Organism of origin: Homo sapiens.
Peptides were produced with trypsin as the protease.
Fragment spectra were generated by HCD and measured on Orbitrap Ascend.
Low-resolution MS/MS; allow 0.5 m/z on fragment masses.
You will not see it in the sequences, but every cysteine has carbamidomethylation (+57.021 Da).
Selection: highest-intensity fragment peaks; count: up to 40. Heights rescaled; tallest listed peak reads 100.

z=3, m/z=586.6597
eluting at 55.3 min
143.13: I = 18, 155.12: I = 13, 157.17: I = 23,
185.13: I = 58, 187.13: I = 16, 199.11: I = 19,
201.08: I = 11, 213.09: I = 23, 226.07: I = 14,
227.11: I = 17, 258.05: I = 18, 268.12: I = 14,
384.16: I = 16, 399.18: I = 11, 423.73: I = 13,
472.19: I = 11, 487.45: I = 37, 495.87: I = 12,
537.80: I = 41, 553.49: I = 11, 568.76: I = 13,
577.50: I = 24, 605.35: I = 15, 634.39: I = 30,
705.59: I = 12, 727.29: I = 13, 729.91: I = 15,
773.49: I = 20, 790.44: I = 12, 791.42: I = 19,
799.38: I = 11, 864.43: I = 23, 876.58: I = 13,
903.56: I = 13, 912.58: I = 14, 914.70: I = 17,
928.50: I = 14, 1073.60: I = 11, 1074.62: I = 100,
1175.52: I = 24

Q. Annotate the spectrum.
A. 155.12 = y1 +K[Label:13C(6)15N(2)], 727.29 = y5, 864.43 = y6 +H, 1074.62 = y8 +PI, 537.80 = y8^2+, 1175.52 = y9 +T, 729.91 = y12^2+ +GII, 773.49 = y13^2+ +S, 213.09 = b2 +IV, 876.58 = b9-H2O, 185.13 = a2

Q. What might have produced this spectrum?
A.
#1 IVSGIITPIHEQWEK[Label:13C(6)15N(2)] [0.99]

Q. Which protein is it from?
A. Proteasome inhibitor PI31 subunit (PSMF1, Q92530), residues 134 to 148.

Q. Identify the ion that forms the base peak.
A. m/z 1074.62 = y8; the last 8 residues (PIHEQWEK), charge 1+.

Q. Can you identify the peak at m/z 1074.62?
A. mz=1074.62; ion=y8; description=the last 8 residues (PIHEQWEK), charge 1+